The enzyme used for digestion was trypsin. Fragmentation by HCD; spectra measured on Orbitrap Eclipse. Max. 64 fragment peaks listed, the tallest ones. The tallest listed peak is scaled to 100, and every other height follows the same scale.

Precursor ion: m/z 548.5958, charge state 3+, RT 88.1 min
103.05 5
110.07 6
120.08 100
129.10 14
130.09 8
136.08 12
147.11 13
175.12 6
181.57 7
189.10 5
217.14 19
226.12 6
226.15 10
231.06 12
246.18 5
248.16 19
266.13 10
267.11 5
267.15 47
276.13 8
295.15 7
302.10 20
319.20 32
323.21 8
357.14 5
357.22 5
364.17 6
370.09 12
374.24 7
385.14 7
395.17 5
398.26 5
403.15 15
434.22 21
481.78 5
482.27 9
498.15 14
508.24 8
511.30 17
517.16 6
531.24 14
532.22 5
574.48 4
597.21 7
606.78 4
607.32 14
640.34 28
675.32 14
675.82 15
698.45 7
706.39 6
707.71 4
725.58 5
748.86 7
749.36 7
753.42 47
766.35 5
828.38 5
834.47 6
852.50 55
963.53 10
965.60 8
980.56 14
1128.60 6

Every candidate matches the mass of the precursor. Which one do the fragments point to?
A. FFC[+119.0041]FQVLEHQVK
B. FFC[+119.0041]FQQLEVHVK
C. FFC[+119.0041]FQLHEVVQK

FFC[+119.0041]FQVLEHQVK, option A. Matched b and y ions: 12 for A, 8 for B and 8 for C.

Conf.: strong
Interpreted peaks: 110.07 is immonium H, 120.08 is immonium F, 129.10 is y1-H2O, 130.09 is y1-NH3, 147.11 is y1, 246.18 is y2, 266.13 is internal-HQ, 267.15 is a2, 276.13 is internal-FQ, 295.15 is b2, 357.22 is y3-NH3, 370.09 is internal-FC[+119.0041], 374.24 is y3, 395.17 is internal-EHQ, 481.78 is y8-H2O^2, 482.27 is y8-NH3^2, 498.15 is internal-C[+119.0041]FQ, 511.30 is y4, 517.16 is b3, 597.21 is internal-C[+119.0041]FQV, 640.34 is y5, 675.32 is y10^2, 675.82 is y10^2 M+1, 748.86 is y11^2, 749.36 is y11^2 M+1, 753.42 is y6, 852.50 is y7, 963.53 is y8-NH3, 980.56 is y8